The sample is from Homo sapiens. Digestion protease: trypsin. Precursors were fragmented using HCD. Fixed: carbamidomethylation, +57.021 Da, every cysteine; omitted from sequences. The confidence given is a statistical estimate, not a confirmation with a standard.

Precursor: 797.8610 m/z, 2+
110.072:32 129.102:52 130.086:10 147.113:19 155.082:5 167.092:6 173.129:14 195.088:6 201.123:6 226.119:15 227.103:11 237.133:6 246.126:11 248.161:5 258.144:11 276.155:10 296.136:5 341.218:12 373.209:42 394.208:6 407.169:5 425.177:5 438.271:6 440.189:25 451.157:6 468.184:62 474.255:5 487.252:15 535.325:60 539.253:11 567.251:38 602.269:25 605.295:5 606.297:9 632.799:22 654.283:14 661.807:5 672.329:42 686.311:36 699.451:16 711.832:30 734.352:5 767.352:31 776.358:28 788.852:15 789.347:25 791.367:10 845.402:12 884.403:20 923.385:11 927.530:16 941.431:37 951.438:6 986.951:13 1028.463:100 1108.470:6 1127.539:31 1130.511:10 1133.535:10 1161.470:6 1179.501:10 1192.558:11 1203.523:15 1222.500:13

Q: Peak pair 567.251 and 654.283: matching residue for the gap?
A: The observed gap, 87.032, agrees with the residue mass of serine (S), 87.032.

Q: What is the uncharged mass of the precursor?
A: A neutral mass of 1593.707 Da follows from (m/z − 1.00728) × 2.

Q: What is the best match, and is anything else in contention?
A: (+43.01)-ETGHVSGPDGQNPEK [99%]

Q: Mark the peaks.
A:
| m/z | ion |
|---|---|
| 147.11 | y1 |
| 276.16 | y2 |
| 373.21 | y3 |
| 487.25 | y4 |
| 672.33 | y6 |
| 884.40 | y8 |
| 941.43 | y9 |
| 1028.46 | y10 |
| 1127.54 | y11 |
| 632.80 | y12²⁺ |
| 711.83 | y14²⁺ |
| 468.18 | b4 |
| 567.25 | b5 |
| 654.28 | b6 |
| 923.39 | b9 |
| 1108.47 | b11 |
| 1222.50 | b12 |
| 129.10 | y1-H2O |
| 130.09 | y1-NH3 |
| 258.14 | y2-H2O |
| 440.19 | a4 |
| 539.25 | a5 |
| 788.85 | precursor-H2O²⁺ |
| 789.35 | precursor-NH3²⁺ |
| 155.08 | internal-GP |
| 167.09 | internal-GH-CO |
| 195.09 | internal-GH |
| 227.10 | internal-PE |
| 237.13 | internal-HV |
| 296.14 | internal-TGH |
| 110.07 | immonium H |

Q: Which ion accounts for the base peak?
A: The peak at m/z 1028.463 is y10: the last 10 residues (SGPDGQNPEK), charge 1+.

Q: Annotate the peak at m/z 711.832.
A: m/z 711.832 is due to y14²⁺, that is, the last 14 residues (TGHVSGPDGQNPEK), charge 2+.